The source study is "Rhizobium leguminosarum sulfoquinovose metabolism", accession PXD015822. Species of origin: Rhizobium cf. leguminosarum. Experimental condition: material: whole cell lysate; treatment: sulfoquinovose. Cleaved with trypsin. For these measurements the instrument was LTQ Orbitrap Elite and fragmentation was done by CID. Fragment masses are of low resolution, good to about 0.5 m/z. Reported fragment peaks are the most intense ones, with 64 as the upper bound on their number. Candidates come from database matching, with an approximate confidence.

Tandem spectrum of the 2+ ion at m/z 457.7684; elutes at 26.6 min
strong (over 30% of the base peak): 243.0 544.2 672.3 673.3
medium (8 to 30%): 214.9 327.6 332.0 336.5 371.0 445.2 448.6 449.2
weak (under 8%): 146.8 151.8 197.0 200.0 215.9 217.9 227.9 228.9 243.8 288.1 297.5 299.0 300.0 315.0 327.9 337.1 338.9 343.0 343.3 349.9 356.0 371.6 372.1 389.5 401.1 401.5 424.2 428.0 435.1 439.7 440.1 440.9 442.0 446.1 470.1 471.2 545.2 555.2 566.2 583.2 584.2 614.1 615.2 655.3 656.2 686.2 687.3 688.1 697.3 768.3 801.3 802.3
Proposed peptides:
#1 LEQVLNAK: high, 99%
Mods: none
Chemical formula: C40H71N11O13
Theoretical neutral mass: 913.5233 Da
Mass error: -1.1 ppm
Bonds covered: 7 of 7
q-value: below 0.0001
Order not shown by the fragments: none
Assignments: {"y_2": 217.9, "y_3": 332.0, "y_4": 445.2, "y_5": 544.2, "y_6": 672.3, "y_6(2+)": 336.5, "y_7": 801.3, "y_7(2+)": 401.1, "b_2": 243.0, "b_3": 371.0, "b_4": 470.1, "b_5": 583.2, "b_6": 697.3, "b_7": 768.3, "y_2-H2O": 200.0, "y_6-NH3": 655.3, "a_2": 214.9, "a_3": 343.0, "a_5": 555.2, "prec-H2O(2+)": 448.6, "y_4 M+1": 446.1, "b_4 M+1": 471.2, "y_5 M+1": 545.2, "b_5 M+1": 584.2, "y_6 M+1": 673.3, "y_7 M+1": 802.3}